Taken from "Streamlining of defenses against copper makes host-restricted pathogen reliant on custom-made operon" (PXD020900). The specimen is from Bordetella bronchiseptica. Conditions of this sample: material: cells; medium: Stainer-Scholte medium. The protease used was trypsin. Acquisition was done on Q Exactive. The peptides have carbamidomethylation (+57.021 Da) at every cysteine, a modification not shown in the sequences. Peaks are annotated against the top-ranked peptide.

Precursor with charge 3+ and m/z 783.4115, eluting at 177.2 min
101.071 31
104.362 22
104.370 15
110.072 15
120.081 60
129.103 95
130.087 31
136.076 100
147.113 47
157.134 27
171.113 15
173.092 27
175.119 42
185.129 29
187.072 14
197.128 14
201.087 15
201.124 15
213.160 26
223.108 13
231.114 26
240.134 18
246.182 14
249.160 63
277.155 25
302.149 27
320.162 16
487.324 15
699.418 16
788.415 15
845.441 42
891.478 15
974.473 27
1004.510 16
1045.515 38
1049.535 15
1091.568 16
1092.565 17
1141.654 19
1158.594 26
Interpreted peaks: 147.11 is y1 +K | 246.18 is y2 +V | 487.32 is y4 +QL | 788.42 is y7 +DAD | 845.44 is y8 +G | 974.47 is y9 +E | 1045.52 is y10 +A | 1158.59 is y11 +L | 277.16 is b2 +LY | 1091.57 is b10 | 129.10 is y1-H2O | 130.09 is y1-NH3 | 1092.57 is b21-H2O^2+ | 249.16 is a2 | 157.13 is internal LA-CO | 173.09 is internal AE-CO | 185.13 is internal LA | 187.07 is internal AD | 201.09 is internal AE | 213.16 is internal VL | 101.07 is imm. Q | 136.08 is imm. Y
Match: LYADKLTTQGVLAEGDADQLVK
Conf.: 0.90
PTMs: none
Formula: C103H170N26O36
Mass error: -6.1 ppm
Bonds covered: 10 of 21
Protein's organism: Bordetella bronchiseptica
Order taken from the database: L1-Y2, A3-G10, D16-D18, Q19-L20